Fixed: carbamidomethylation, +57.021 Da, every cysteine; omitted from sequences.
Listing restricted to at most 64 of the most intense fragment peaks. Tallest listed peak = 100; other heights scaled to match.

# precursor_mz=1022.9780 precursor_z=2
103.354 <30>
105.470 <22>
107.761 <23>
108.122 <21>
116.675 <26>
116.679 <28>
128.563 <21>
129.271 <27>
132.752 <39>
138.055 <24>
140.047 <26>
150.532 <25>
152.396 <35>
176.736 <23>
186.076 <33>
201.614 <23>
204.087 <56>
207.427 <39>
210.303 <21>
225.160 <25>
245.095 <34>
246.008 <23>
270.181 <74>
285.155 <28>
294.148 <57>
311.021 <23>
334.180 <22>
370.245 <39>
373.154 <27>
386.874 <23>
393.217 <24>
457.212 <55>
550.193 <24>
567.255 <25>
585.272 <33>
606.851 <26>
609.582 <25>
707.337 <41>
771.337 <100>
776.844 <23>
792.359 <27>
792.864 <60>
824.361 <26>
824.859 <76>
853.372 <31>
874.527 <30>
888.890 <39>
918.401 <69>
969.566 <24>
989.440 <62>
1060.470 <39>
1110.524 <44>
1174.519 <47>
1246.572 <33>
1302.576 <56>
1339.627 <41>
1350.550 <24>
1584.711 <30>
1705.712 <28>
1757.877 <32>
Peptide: IGVAGPM[Oxidation]TGANAAFGEQYM[Oxidation]K (very high, 99%)
Molecular formula: C88H137N23O29S2
Calculated monoisotopic mass: 2043.9394 Da
Error: +1.0 ppm
Explained intensity: 39%
Backbone bonds with an ion: 11 of 19
Residues the ladder does not order: I1-V3, A4-G5, P6-T8, G9-A10, G15-E16, M19-K20
Explained peaks: 771.337 (y6), 270.181 (b3), 918.401 (y7), 989.440 (y8), 294.148 (y2), 1302.576 (y12), 457.212 (y3), 1174.519 (y10), 1110.524 (b13-NH3), 1339.627 (y13-CH4SO), 707.337 (y6-CH4SO), 1060.470 (y9), 585.272 (y4), 285.155 (internal GVAG), 792.359 (y15-CH4SO²⁺), 373.154 (internal AGPM[Oxidation]), 824.361 (y15²⁺)

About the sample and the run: The protease used was trypsin. Instrument of acquisition: Q Exactive HF.